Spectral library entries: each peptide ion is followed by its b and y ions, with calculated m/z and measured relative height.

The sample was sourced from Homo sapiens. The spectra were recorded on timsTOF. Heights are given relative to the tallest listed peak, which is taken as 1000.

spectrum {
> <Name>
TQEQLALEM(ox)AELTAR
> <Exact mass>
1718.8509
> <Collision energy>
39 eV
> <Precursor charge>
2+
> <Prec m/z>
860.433
246.16:511 = y2
347.20:378 = y3
359.16:556 = b3
460.29:489 = y4
487.21:304 = b4
589.33:526 = y5
600.30:978 = b5
660.37:726 = y6
671.34:948 = b6
784.42:1000 = b7
807.40:963 = y7
913.46:548 = b8
936.45:355 = y8
1049.53:230 = y9
1060.50:400 = b9
1120.57:585 = y10
1131.54:378 = b10
1233.65:556 = y11
1260.58:430 = b11
1361.71:281 = y12
1373.66:526 = b12
1490.75:230 = y13
}

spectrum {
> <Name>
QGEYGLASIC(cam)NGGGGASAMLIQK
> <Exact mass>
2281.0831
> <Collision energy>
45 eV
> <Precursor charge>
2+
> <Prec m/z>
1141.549
275.17:1000 = y2
648.30:933 = b6
719.34:487 = b7
790.45:622 = y7
919.45:857 = b9
975.53:252 = y10
1032.55:521 = y11
1089.57:462 = y12
1203.61:723 = y13
1363.65:437 = y14
1563.76:840 = y16
1579.68:353 = b17
}

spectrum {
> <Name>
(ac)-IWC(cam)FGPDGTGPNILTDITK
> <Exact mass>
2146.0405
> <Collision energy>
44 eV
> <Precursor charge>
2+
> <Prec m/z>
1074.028
248.16:305 = y2
342.18:717 = b2
361.24:315 = y3
476.27:380 = y4
502.21:824 = b3
577.32:214 = y5
649.28:578 = b4
690.40:487 = y6
706.30:380 = b5
803.49:438 = y7
918.38:1000 = b7
975.40:235 = b8
1014.58:300 = y9
1071.60:235 = y10
1076.45:300 = b9
1133.47:166 = b10
1172.65:337 = y11
1229.67:144 = y12
1441.75:187 = y14
1457.65:310 = b13
1498.77:208 = y15
1570.74:390 = b14
1645.84:358 = y16
}

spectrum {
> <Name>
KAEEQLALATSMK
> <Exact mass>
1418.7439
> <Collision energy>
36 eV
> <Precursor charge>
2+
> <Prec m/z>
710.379
278.15:189 = y2
329.18:438 = b3
365.19:648 = y3
458.22:294 = b4
466.23:369 = y4
537.27:384 = y5
586.28:126 = b5
650.35:1000 = y6
699.37:360 = b6
721.39:444 = y7
770.40:231 = b7
834.48:459 = y8
883.49:300 = b8
954.53:372 = b9
962.53:123 = y9
1055.57:144 = b10
1091.58:408 = y10
1142.61:192 = b11
1220.62:144 = y11
1273.65:126 = b12
1291.66:261 = y12
}

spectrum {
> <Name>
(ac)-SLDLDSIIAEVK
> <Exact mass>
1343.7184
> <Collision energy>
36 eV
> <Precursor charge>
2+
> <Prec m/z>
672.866
358.16:1000 = b3
375.22:237 = y3
446.26:777 = y4
471.24:272 = b4
559.34:513 = y5
586.27:379 = b5
672.43:603 = y6
673.30:205 = b6
759.46:371 = y7
786.39:161 = b7
874.49:875 = y8
899.47:228 = b8
987.57:447 = y9
1102.60:415 = y10
}

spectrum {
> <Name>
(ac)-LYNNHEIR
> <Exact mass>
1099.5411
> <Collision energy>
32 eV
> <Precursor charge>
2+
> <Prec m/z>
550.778
288.20:271 = y2
319.17:268 = b2
417.25:199 = y3
547.25:127 = b4
554.30:308 = y4
668.35:415 = y5
684.31:288 = b5
782.39:1000 = y6
813.35:184 = b6
926.44:167 = b7
945.45:415 = y7
}

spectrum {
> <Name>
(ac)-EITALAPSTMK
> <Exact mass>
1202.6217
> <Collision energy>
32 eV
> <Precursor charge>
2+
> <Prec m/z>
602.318
278.15:50 = y2
285.14:238 = b2
379.20:109 = y3
386.19:152 = b3
457.23:114 = b4
466.23:68 = y4
563.29:777 = y5
570.31:53 = b5
634.32:796 = y6
641.35:136 = b6
738.40:76 = b7
747.41:869 = y7
818.44:469 = y8
919.49:1000 = y9
926.48:67 = b9
1032.58:135 = y10
}

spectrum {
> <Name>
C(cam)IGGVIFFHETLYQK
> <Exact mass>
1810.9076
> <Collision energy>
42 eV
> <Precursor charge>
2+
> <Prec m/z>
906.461
438.23:342 = y3
487.23:504 = b5
747.39:358 = b7
781.41:268 = y6
918.47:244 = y7
1065.54:317 = y8
1212.60:252 = y9
1325.69:1000 = y10
1481.78:276 = y12
}